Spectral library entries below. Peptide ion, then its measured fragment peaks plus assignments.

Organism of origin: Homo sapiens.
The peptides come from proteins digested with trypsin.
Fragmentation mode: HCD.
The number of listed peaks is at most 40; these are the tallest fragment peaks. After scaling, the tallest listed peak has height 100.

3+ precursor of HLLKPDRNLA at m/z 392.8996
107.049 : 10.6; 110.072 : 50.6 "H immonium"; 120.081 : 52.2; 129.102 : 100.0; 130.065 : 7.1;
130.086 : 9.9; 136.076 : 21.7; 147.113 : 14.8; 171.149 : 4.6; 209.092 : 9.4;
219.076 : 5.8; 223.155 : 21.2 "a2"; 226.119 : 4.7; 226.154 : 9.7; 233.092 : 5.8;
234.144 : 13.2; 242.186 : 4.6; 244.165 : 36.0; 250.118 : 7.8; 251.150 : 38.2 "b2";
284.663 : 9.7; 328.674 : 4.7; 343.184 : 12.6 "y6^2"; 346.223 : 20.4 "b3-H2O"; 353.885 : 21.4;
355.197 : 8.9; 364.235 : 8.3 "b3"; 369.226 : 4.7; 387.223 : 4.8 "p-NH3^3"; 407.229 : 5.0 "y7^2";
413.182 : 8.3; 449.742 : 5.3; 473.285 : 7.4 "y4"; 479.267 : 4.9 "b8-NH3^2"; 487.781 : 6.6 "b8^2";
530.329 : 4.8; 588.309 : 13.1 "y5"; 656.339 : 18.3; 685.362 : 44.4 "y6"; 715.397 : 17.6
Estimated confidence: 99%

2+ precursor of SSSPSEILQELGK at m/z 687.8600
102.055 : 8.5 "E immonium"; 110.071 : 10.7; 120.081 : 10.3; 129.102 : 22.1 "y1-H2O"; 130.086 : 6.6 "y1-NH3";
136.075 : 12.5; 147.076 : 14.3 "a2"; 147.112 : 13.6 "y1"; 157.061 : 23.4 "b2-H2O"; 157.097 : 20.7 "int SP-CO";
175.071 : 10.6 "b2"; 185.092 : 28.8 "int SP"; 186.123 : 7.5 "y2-H2O"; 199.071 : 8.0; 201.123 : 8.4;
204.134 : 39.4 "y2"; 216.098 : 7.9; 242.150 : 9.6 "int LQ"; 244.092 : 34.0 "b3-H2O"; 254.113 : 10.7;
296.124 : 11.6 "int PSE-H2O"; 314.134 : 17.1 "int PSE"; 317.217 : 24.2 "y3"; 371.192 : 13.8 "int LQE"; 401.165 : 6.8 "int SPSE";
427.218 : 13.0 "int PSEI"; 446.260 : 22.7 "y4"; 548.305 : 6.8 "y10-H2O^2"; 557.309 : 100.0 "y10^2"; 574.319 : 24.3 "y5";
591.821 : 39.3 "y11-H2O^2"; 600.826 : 16.5 "y11^2"; 797.403 : 9.3; 800.487 : 36.7 "y7"; 910.488 : 6.7;
929.529 : 28.3 "y8"; 998.548 : 6.5 "y9-H2O"; 1016.560 : 50.3 "y9"; 1113.613 : 48.5 "y10"; 1200.647 : 9.7 "y11"
Estimated confidence: 99%

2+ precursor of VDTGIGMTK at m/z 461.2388
129.102 : 16.0 "y1-H2O"; 130.086 : 7.2 "y1-NH3"; 143.118 : 10.0; 147.113 : 14.5 "y1"; 159.076 : 4.4 "int TG";
169.097 : 35.2; 185.164 : 3.4; 187.108 : 54.5 "a2"; 212.140 : 2.7; 215.102 : 62.7 "b2";
217.082 : 4.4 "int DT"; 230.150 : 6.0 "y2-H2O"; 248.160 : 29.5 "y2"; 256.093 : 4.7 "int DTG-H2O"; 274.103 : 4.8 "int DTG";
290.116 : 3.4 "int GMT"; 316.151 : 4.4 "b3"; 329.180 : 4.3 "int TGIG"; 345.184 : 3.9 "y7-H2O^2"; 355.161 : 4.3 "b4-H2O";
359.187 : 4.1; 379.200 : 10.6 "y3"; 379.695 : 2.8; 384.223 : 5.9; 402.700 : 14.4 "y8-H2O^2";
432.228 : 3.0; 436.222 : 51.6 "y4"; 444.208 : 3.0; 452.231 : 4.3 "p-H2O^2"; 516.272 : 3.0;
543.256 : 4.1; 549.306 : 20.9 "y5"; 557.235 : 4.4; 606.327 : 46.2 "y6"; 614.324 : 2.9;
689.365 : 7.9 "y7-H2O"; 707.374 : 100.0 "y7"; 711.379 : 3.4; 804.390 : 37.9 "y8-H2O"; 822.400 : 73.8 "y8"
Estimated confidence: 99%